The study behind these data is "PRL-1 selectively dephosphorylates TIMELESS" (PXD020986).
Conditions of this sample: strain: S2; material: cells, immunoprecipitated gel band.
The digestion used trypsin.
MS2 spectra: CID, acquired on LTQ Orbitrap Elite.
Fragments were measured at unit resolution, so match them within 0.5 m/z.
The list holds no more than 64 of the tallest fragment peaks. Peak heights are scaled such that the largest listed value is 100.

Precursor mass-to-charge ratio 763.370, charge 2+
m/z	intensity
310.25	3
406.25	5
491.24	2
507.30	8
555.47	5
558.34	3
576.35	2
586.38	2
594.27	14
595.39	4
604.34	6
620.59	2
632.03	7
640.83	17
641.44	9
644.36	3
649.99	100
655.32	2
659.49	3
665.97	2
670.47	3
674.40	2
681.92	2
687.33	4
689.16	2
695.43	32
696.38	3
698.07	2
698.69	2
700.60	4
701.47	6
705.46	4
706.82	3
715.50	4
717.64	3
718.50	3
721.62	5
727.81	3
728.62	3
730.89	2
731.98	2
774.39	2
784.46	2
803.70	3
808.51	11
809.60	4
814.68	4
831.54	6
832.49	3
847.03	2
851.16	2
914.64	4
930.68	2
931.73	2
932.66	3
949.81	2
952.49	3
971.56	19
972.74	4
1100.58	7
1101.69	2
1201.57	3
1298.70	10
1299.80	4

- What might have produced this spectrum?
  LNPTEYLTSTAC[Carbamidomethyl]R
Confidence: very high
Runners-up: none in contention

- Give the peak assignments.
  406.25 (y3), 507.30 (y4), 555.47 (b5), 576.35 (y5-H2O), 594.27 (y5), 595.39 (y5+i), 640.83 (y11-H2O²⁺), 649.99 (y11²⁺), 695.43 (y6), 696.38 (y6+i), 701.47 (b6-NH3), 718.50 (b6), 808.51 (y7), 809.60 (y7+i), 831.54 (b7), 832.49 (b7+i), 914.64 (b8-H2O), 932.66 (b8), 971.56 (y8), 972.74 (y8+i), 1100.58 (y9), 1101.69 (y9+i), 1201.57 (y10), 1298.70 (y11), 1299.80 (y11+i)

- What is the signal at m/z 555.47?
  m/z 555.47 = b5; the first 5 residues (LNPTE), charge 1+.

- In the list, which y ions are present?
  y3, y4, y5, y6, y7, y8, y9, y10 and y11.